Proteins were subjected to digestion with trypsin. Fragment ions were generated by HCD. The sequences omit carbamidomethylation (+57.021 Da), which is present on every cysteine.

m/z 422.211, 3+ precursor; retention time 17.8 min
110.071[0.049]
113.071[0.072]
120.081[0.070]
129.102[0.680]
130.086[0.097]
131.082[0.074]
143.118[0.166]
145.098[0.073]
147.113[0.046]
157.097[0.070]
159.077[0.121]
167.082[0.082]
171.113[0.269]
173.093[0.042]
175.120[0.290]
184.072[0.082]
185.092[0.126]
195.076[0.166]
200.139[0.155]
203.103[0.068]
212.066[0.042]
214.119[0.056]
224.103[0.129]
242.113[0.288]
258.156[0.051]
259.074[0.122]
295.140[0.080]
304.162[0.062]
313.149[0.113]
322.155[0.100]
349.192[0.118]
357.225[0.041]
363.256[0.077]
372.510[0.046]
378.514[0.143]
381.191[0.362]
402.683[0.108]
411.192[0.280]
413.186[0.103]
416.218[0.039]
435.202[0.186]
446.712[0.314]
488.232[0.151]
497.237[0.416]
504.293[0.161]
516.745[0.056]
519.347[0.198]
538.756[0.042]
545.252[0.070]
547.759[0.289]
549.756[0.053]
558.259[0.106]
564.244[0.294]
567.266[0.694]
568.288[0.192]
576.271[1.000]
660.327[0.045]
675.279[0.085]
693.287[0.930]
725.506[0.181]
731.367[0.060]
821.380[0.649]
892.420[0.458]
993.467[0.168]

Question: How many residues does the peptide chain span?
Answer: 11 residues.

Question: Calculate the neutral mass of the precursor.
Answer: Taking the proton mass 1.00728 off the m/z and then multiplying by 3 gives 1263.611 Da.

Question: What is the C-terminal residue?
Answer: Residue: arginine (R).

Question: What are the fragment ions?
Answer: 175.120 = y1, 304.162 = y2, 435.202 = y3, 564.244 = y4, 693.287 = y5, 821.380 = y6, 411.192 = y6 2+, 892.420 = y7, 446.712 = y7 2+, 993.467 = y8, 497.237 = y8 2+, 547.759 = y9 2+, 576.271 = y10 2+, 171.113 = b2, 675.279 = y5-H2O, 402.683 = y6-NH3 2+, 488.232 = y8-H2O 2+, 538.756 = y9-H2O 2+, 567.266 = y10-H2O 2+, 143.118 = a2, 131.082 = internal-GT-CO, 145.098 = internal-TA-CO, 159.077 = internal-GT, 173.093 = internal-TA, 185.092 = internal-TT-H2O, 200.139 = internal-AK, 203.103 = internal-TT

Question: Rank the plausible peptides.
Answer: {"LGTTAKEEMER": "99%"}

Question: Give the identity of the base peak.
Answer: m/z 576.271 is y10 2+: the last 10 residues (GTTAKEEMER), charge 2+.

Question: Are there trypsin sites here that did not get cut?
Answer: The count is 1, after K6.